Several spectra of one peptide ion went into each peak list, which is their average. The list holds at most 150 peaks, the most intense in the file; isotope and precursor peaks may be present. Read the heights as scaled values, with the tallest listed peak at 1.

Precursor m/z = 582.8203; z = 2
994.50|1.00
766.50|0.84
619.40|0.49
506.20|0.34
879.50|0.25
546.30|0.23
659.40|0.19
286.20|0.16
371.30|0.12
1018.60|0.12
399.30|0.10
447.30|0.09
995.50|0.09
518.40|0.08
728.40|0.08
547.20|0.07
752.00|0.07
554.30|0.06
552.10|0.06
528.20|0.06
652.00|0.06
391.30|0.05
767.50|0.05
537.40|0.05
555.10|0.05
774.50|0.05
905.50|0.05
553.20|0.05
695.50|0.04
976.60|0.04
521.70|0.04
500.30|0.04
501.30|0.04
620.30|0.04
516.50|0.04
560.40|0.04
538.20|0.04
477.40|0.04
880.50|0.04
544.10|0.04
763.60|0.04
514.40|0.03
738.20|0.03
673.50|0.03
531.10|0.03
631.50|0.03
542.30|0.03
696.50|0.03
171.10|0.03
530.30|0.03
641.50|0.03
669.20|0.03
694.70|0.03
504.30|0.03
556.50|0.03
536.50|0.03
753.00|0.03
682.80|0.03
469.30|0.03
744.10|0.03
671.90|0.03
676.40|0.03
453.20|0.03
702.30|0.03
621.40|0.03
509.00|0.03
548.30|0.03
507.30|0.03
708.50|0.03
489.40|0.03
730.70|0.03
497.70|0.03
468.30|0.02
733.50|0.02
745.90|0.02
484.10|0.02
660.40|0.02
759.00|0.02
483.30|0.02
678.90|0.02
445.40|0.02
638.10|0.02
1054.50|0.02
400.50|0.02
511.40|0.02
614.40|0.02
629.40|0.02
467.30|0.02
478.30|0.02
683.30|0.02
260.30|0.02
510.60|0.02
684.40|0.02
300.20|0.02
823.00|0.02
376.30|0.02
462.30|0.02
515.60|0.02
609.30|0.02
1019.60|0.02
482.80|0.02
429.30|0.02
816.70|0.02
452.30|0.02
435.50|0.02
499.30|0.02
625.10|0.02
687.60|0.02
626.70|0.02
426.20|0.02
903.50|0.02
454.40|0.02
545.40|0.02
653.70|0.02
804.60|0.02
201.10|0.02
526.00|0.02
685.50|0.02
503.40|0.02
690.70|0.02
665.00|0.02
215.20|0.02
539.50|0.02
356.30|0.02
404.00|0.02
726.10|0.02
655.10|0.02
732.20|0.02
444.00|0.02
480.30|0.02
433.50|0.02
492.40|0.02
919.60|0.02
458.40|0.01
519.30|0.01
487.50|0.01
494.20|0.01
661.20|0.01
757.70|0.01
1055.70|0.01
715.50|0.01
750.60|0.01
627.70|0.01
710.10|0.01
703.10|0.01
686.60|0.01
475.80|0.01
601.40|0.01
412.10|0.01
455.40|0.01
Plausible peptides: {"AVDLFLDMLK": "99%"}
PTMs: none
Chemical formula: C54H89N11O15S
Theoretical neutral mass: 1163.6260 Da
Explained intensity: 59%
Cleavages seen: 8 of 9
Protein match: Lipopolysaccharide assembly protein B (lapB, P0AB58)
Annotation: 994.50 y(8); 766.50 y(6); 619.40 y(5); 506.20 y(4); 879.50 y(7); 546.30 b(5); 659.40 b(6); 286.20 b(3); 371.30 a(4); 1018.60 b(9); 399.30 b(4); 995.50 y(8) 13C; 518.40 a(5); 547.20 b(5) 13C; 391.30 y(3); 767.50 y(6) 13C; 774.50 b(7); 905.50 b(8); 976.60 y(8)-H2O; 620.30 y(5) 13C; 880.50 y(7) 13C; 171.10 b(2); 641.50 b(6)-H2O; 507.30 y(4) 13C; 660.40 b(6) 13C; 260.30 y(2); 1019.60 b(9) 13C

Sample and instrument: Sample organism: Escherichia coli. Acquired with CID fragmentation. Low-resolution MS/MS; allow 0.5 m/z on fragment masses.